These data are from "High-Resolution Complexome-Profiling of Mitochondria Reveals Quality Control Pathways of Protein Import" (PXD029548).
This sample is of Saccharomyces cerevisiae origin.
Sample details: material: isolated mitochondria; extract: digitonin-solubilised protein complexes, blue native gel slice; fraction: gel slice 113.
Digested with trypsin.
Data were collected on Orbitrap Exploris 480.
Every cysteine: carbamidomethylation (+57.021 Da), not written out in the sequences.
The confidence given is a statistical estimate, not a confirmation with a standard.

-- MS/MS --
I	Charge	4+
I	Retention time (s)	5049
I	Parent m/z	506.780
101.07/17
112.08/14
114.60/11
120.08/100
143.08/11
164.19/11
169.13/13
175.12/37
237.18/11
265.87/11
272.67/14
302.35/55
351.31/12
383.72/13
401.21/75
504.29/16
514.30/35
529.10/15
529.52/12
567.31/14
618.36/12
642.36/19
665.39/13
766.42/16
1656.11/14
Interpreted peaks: 175.12 [y1] | 401.21 [y3] | 514.30 [y4] | 642.36 [y5] | 766.42 [b7] | 383.72 [b7++] | 504.29 [b9++] | 101.07 [immonium Q] | 120.08 [immonium F]
Proposed sequence: KTHQVATIQLDFQLPER [fairly high]
Mods: none | Formula: C90H146N26O27 | Calculated monoisotopic mass: 2023.0851 Da | Share of listed intensity explained: 57% | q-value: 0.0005 | Protein: Threonine--tRNA ligase, mitochondrial (MST1, P07236) | Residues: 284-300 | Measured neutral mass: 2023.091 Da